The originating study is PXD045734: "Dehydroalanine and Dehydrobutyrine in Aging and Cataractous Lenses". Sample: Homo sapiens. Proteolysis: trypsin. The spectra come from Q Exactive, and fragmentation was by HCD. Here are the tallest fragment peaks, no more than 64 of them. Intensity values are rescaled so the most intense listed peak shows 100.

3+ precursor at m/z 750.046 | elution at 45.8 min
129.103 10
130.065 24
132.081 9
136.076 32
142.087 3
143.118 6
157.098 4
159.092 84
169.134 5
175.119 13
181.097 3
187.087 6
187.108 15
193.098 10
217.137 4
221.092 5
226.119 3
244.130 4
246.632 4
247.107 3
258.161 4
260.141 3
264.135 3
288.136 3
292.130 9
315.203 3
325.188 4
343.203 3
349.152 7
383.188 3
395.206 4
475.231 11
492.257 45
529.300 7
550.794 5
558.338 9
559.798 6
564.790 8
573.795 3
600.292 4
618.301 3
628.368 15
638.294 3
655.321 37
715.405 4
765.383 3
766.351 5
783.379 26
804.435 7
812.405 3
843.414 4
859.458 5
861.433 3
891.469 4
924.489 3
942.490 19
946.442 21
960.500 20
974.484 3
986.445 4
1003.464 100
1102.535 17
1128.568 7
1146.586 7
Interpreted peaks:
y1+: 175.12
y3+: 395.21
y4+: 492.26
y4++: 246.63
y5+: 655.32
y6+: 783.38
y7+: 946.44
y8+: 1003.46
y9+: 1102.54
b2+: 157.10
b3+: 244.13
b4+: 343.20
b5+: 529.30
b6+: 628.37
b7+: 715.41
b9+: 859.46
b10+: 960.50
b11+: 1146.59
b11++: 573.80
y4-NH3+: 475.23
y5-NH3+: 638.29
y6-NH3+: 766.35
y8-NH3+: 986.45
b3-H2O+: 226.12
b4-H2O+: 325.19
b10-H2O+: 942.49
b11-H2O+: 1128.57
b11-H2O++: 564.79
a2+: 129.10
a4+: 315.20
SV internal: 187.11
GY-CO internal: 193.10
GY internal: 221.09
TW-CO internal: 260.14
YQ-CO internal: 264.14
TW internal: 288.14
YQ internal: 292.13
GYQ internal: 349.15
imm Y: 136.08
imm W: 159.09
Candidate: VGSVK[+58.0055]VSSGTWVGYQYPGYR
P(correct): 0.75
Observed mass: 2247.116 Da